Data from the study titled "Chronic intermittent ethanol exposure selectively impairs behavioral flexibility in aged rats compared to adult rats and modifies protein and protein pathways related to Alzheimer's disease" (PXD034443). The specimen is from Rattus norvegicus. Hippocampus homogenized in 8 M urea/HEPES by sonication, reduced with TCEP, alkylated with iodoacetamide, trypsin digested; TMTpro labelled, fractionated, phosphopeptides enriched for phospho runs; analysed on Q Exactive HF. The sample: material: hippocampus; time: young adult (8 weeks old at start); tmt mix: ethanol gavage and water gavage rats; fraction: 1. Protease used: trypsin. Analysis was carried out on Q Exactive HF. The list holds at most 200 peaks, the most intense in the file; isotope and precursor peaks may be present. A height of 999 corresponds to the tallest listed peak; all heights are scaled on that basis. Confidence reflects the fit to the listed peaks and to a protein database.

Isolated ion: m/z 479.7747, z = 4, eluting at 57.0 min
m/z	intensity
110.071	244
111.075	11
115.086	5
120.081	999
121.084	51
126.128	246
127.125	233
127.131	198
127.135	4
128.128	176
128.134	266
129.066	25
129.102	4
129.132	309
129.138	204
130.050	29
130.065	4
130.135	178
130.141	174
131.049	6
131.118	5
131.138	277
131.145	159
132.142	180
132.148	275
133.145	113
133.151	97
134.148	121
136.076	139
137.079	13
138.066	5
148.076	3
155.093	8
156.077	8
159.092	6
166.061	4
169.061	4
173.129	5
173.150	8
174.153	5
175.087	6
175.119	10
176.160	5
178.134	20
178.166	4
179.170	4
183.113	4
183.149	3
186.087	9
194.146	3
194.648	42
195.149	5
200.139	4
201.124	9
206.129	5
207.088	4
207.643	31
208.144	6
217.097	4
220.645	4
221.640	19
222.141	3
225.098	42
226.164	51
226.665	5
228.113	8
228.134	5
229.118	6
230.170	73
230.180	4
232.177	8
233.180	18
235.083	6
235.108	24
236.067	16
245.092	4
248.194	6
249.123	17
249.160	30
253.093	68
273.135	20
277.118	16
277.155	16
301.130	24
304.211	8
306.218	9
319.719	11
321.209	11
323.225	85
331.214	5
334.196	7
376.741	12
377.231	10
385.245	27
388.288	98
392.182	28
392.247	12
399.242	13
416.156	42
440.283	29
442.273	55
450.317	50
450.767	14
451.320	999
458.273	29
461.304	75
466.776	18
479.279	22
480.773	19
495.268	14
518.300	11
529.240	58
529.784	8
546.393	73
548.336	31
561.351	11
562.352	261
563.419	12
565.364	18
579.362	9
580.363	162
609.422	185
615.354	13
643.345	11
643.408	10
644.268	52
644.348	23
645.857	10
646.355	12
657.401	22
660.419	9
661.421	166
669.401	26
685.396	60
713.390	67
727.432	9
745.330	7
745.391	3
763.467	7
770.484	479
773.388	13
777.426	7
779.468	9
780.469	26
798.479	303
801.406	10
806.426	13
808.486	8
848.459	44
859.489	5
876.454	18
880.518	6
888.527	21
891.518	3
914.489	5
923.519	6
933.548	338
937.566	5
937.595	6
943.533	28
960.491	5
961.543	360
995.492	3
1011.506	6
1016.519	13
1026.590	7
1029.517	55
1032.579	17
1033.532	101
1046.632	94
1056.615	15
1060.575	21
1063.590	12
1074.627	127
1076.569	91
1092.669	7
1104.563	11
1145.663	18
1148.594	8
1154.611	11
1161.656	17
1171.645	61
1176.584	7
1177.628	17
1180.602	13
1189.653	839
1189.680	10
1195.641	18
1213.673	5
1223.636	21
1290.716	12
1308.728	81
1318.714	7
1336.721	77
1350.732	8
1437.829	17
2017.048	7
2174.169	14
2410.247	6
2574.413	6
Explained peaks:
* 110.071 = imm(H)
* 111.075 = imm(H)+i
* 120.081 = imm(F)
* 121.084 = imm(F)+i
* 126.128 = reporter
* 127.125 = reporter
* 127.131 = reporter
* 127.135 = reporter
* 128.128 = reporter
* 128.134 = reporter
* 129.132 = reporter
* 129.138 = reporter
* 130.135 = reporter
* 130.141 = reporter
* 131.138 = reporter
* 131.145 = reporter
* 132.142 = reporter
* 132.148 = reporter
* 133.145 = reporter
* 133.151 = reporter
* 134.148 = reporter
* 136.076 = imm(Y)
* 137.079 = imm(Y)+i
* 201.124 = internal-LD-CO
* 225.098 = internal-DH-CO
* 226.164 = y(1)^2
* 226.665 = y(1)^2+i
* 229.118 = internal-LD
* 249.123 = internal-FE-CO
* 249.160 = internal-YL-CO
* 253.093 = internal-DH
* 273.135 = internal-HY-CO
* 277.118 = internal-FE
* 277.155 = internal-YL
* 301.130 = internal-HY
* 331.214 = b(3)^2
* 392.182 = internal-YLD
* 416.156 = internal-DHY
* 451.320 = y(1)
* 529.240 = internal-DHYL
* 546.393 = b(2)
* 548.336 = internal-K(tmtpro)D
* 562.352 = y(2)-H2O
* 580.363 = y(2)
* 643.408 = b(3)-H2O
* 661.421 = b(3)
* 685.396 = internal-K(tmtpro)DH
* 727.432 = y(3)
* 770.484 = a(4)
* 780.469 = b(4)-H2O
* 798.479 = b(4)
* 848.459 = internal-K(tmtpro)DHY
* 933.548 = a(5)
* 943.533 = b(5)-H2O
* 961.543 = b(5)
* 1046.632 = a(6)
* 1056.615 = b(6)-H2O
* 1074.627 = b(6)
* 1161.656 = a(7)
* 1171.645 = b(7)-H2O
* 1189.653 = b(7)
* 1308.728 = a(8)
* 1318.714 = b(8)-H2O
* 1336.721 = b(8)
Proposed peptide: LK(tmtpro)DHYLDFEK(tmtpro) - 99%
Mods: a TMTpro tag on K2 and a TMTpro tag on K10; Molecular formula: C77[13C]14H140N16[15N]4O24; Intensity explained: 81%; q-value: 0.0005; From protein: Pleckstrin and Sec7 domain containing 3 (Psd3, A0A8I5Y8H6); Protein's organism: Rattus norvegicus